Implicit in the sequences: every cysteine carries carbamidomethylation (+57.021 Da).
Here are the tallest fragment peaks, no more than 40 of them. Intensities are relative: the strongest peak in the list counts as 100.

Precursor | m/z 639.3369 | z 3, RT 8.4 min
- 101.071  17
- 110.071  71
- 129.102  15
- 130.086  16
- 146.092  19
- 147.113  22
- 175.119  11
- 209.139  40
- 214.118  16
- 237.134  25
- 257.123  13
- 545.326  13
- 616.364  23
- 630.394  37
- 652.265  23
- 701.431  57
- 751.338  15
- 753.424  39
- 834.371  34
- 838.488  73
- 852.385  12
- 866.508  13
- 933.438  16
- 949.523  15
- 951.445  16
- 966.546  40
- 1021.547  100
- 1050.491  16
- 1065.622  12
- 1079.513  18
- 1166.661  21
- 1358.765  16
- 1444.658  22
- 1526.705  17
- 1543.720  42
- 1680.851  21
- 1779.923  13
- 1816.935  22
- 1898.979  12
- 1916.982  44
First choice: VNENTHNLQIHAGDILK (99%)
Molecular formula: C82H134N26O27; Theoretical neutral mass: 1914.9912 Da; Mass error: -1.2 ppm; Explained intensity: 33%; Backbone bonds with an ion: 9 of 16
Peak identities: {"101.071": "Imm-Q", "110.071": "Imm-H", "129.102": "y(1)-H2O", "130.086": "y(1)-NH3", "147.113": "y(1)", "214.118": "b(2)", "545.326": "y(5)", "616.364": "y(6)", "753.424": "y(7)", "866.508": "y(8)", "1050.491": "b(9)", "1358.765": "y(12)", "1526.705": "b(14)-NH3", "1543.720": "b(14)", "1816.935": "y(16)"}

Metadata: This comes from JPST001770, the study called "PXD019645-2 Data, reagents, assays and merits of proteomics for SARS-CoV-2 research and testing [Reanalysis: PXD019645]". Protein cleavage by trypsin. Measurements were performed with Orbitrap Fusion Lumos as the instrument.